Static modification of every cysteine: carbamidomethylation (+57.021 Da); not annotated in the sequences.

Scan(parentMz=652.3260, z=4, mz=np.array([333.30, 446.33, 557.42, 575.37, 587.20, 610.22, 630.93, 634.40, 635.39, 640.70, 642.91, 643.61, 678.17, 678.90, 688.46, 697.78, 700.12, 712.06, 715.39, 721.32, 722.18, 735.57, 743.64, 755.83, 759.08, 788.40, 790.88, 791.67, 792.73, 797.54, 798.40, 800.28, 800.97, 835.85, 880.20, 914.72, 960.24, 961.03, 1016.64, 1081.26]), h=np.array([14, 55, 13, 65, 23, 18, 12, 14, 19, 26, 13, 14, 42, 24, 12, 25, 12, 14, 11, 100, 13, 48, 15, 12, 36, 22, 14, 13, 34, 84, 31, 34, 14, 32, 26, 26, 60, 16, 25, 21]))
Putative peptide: YIDFNHRLPLESICCLELTGR (prob. 0.99)
Calculated monoisotopic mass: 2605.2781 Da
Precursor mass error: -1.2 ppm
Intensity explained: 57%
Bond coverage: 9 of 20
Order not shown by the fragments: Y1-E11, G20-R21
Fragment ions: y3+ at 333.30, y4+ at 446.33, y5+ at 575.37, b14+++ at 587.20, b10++ or b5-H2O+ at 635.39, b15+++ at 640.70, b16+++ at 678.17, y6+ at 688.46, b11++ at 700.12, b17+++ at 721.32, b12++ at 743.64, b18+++ at 759.08, b13-H2O++ at 790.88, b19+++ at 792.73, b13++ at 800.28, b14++ at 880.20, b15++ at 960.24, b16++ at 1016.64, b17++ at 1081.26

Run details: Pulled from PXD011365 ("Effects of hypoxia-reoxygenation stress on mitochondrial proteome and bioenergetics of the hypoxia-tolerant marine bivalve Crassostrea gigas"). The biological source of the sample is Magallana gigas. Sample conditions: material: gill mitochondria; extract: phosphoprotein-enriched mitochondrial proteins. Proteolytic enzyme: trypsin. MS2 resolution: low (0.5 m/z tolerance).